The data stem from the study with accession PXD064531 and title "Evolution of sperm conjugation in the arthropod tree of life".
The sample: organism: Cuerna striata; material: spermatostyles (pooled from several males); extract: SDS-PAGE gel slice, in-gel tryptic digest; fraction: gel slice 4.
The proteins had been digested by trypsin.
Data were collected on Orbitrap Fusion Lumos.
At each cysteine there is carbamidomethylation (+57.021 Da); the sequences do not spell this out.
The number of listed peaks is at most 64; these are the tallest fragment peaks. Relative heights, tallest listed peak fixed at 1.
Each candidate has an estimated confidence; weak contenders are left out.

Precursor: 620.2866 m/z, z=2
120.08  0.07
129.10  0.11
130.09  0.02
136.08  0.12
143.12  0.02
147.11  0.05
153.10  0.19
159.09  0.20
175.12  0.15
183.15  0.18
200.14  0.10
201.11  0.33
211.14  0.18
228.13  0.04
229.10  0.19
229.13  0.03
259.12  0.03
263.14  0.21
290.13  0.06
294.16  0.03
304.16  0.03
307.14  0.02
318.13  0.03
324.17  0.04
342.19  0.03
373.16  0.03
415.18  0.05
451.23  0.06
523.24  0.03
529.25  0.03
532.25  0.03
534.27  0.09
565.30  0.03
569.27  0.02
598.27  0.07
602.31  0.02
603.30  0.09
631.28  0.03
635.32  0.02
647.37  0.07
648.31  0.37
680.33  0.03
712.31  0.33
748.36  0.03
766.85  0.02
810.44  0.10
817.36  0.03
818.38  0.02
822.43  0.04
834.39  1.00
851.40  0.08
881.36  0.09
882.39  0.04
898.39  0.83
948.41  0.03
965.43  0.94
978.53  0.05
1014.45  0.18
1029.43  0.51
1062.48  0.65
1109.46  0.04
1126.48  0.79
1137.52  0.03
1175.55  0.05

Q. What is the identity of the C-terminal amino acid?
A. It is arginine (R).

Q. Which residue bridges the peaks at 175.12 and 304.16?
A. With a residue mass of 129.04, glutamate (E) matches the gap of 129.04.

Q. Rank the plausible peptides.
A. LPMWNM(ox)FER
Conf.: near certain, 98%

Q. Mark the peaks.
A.
mz,ion
175.12,y1
304.16,y2
451.23,y3
598.27,y4
712.31,y5
898.39,y6
1029.43,y7
1126.48,y8
211.14,b2
342.19,b3
534.27,y4-CH4SO
648.31,y5-CH4SO
834.39,y6-CH4SO
881.36,y6-NH3
965.43,y7-CH4SO
1062.48,y8-CH4SO
1109.46,y8-NH3
324.17,b3-H2O
183.15,a2
415.18,internal PMW
120.08,F immonium
159.09,W immonium